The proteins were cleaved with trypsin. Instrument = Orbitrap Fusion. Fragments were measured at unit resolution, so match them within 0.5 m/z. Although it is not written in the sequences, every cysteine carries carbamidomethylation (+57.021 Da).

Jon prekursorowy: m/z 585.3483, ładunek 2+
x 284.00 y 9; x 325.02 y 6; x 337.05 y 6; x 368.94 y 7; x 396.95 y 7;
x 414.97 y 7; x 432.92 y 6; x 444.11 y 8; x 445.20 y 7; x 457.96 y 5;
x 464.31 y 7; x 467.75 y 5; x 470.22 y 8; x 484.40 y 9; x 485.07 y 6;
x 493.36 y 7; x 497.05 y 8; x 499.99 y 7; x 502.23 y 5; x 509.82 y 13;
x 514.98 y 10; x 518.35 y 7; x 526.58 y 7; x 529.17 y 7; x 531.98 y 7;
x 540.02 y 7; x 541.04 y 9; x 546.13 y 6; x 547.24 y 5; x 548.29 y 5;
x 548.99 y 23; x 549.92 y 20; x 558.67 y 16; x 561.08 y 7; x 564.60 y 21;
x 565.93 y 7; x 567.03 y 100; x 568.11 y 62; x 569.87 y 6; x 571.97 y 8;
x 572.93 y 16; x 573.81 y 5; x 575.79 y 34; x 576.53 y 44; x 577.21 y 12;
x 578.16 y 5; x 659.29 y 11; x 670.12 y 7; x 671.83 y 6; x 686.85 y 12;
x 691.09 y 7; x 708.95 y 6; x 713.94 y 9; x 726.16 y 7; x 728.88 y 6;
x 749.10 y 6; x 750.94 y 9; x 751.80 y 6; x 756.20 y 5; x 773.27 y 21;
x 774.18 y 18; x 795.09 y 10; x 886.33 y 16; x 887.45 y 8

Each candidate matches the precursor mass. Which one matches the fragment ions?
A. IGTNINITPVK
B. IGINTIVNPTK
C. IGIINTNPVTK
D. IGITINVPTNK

C - IGIINTNPVTK. Looking at matched b and y ions, we get 5 for A, 7 for B, 10 for C and 7 for D.

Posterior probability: 99%
Marked peaks:
precursor-H2O^2	576.53
y_7	773.27
y_8	886.33
y_6	659.29
b_3	284.00
y_8 iso1	887.45
y_4	444.11
b_7	726.16